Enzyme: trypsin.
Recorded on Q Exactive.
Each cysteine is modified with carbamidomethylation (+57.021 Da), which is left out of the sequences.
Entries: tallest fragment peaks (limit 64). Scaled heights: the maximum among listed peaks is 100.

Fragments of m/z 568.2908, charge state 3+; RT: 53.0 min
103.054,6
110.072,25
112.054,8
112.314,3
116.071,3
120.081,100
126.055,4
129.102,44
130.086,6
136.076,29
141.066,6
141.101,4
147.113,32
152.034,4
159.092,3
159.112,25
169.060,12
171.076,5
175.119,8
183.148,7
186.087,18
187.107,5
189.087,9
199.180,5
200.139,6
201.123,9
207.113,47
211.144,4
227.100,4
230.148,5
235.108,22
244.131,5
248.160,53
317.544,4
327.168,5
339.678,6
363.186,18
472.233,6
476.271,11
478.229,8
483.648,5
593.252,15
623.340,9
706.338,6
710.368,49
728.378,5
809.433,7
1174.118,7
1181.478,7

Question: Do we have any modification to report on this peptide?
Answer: Nope.

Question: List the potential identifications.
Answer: SFKDDITSVSFLDTK 99%

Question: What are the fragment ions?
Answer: y2-NH3++ = 116.071, imm. F = 120.081, y1-H2O = 129.102, y1-NH3 = 130.086, y1 = 147.113, internal SV-CO = 159.112, internal TS-H2O = 171.076, internal SV = 187.107, internal TS = 189.087, a2 = 207.113, y2-H2O = 230.148, b2 = 235.108, internal KD = 244.131, y2 = 248.160, y3 = 363.186, y4 = 476.271, b4 = 478.229, b5 = 593.252, y5 = 623.340, b6 = 706.338, y6 = 710.368, y7 = 809.433

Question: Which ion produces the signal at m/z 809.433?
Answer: The peak at m/z 809.433 belongs to y7, i.e. the last 7 residues (VSFLDTK), charge 1+.

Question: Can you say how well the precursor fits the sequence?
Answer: The deviation from the calculated m/z of 568.2893 is +2.6 ppm.

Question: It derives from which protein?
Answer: Binding-protein-dependent transport system innermembrane protein (TPE_2453, S5ZQI5, Treponema pedis), residues 199 to 213.

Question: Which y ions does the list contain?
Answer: y1, y2, y3, y4, y5, y6 and y7.